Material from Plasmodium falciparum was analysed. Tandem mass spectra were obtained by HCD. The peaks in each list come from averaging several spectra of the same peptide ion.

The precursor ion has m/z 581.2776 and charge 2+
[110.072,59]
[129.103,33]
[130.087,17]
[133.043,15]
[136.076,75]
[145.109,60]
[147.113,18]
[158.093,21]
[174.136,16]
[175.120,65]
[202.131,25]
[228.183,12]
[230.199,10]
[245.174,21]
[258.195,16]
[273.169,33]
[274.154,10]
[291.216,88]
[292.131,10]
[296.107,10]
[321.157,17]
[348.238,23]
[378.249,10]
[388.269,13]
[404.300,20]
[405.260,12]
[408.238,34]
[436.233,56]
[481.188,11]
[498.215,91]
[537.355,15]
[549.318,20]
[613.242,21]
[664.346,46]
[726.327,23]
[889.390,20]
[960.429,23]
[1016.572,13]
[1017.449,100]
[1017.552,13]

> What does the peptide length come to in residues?
The peptide is 8 residues long.

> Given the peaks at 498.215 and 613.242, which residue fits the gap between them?
They sit 115.027 apart, and that matches aspartate (D) (residue mass 115.027).

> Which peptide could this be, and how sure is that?
(+144.10)-GAYIDC(+57.02)YR
Match confidence: high, 99%

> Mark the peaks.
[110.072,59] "?"
[129.103,33] "?"
[130.087,17] "?"
[133.043,15] "imm. C(cam)"
[136.076,75] "imm. Y"
[145.109,60] "intact tag"
[147.113,18] "?"
[158.093,21] "y1-NH3"
[174.136,16] "a1"
[175.120,65] "y1"
[202.131,25] "b1"
[228.183,12] "?"
[230.199,10] "?"
[245.174,21] "a2"
[258.195,16] "?"
[273.169,33] "b2"
[274.154,10] "?"
[291.216,88] "?"
[292.131,10] "?"
[296.107,10] "?"
[321.157,17] "y2-NH3"
[348.238,23] "?"
[378.249,10] "?"
[388.269,13] "?"
[404.300,20] "?"
[405.260,12] "?"
[408.238,34] "a3"
[436.233,56] "b3"
[481.188,11] "y3-NH3"
[498.215,91] "y3"
[537.355,15] "?"
[549.318,20] "b4"
[613.242,21] "y4"
[664.346,46] "b5"
[726.327,23] "y5"
[889.390,20] "y6"
[960.429,23] "y7"
[1016.572,13] "?"
[1017.449,100] "?"
[1017.552,13] "?"

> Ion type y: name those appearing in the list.
y1, y3, y4, y5, y6 and y7.

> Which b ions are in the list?
b1, b2, b3, b4 and b5.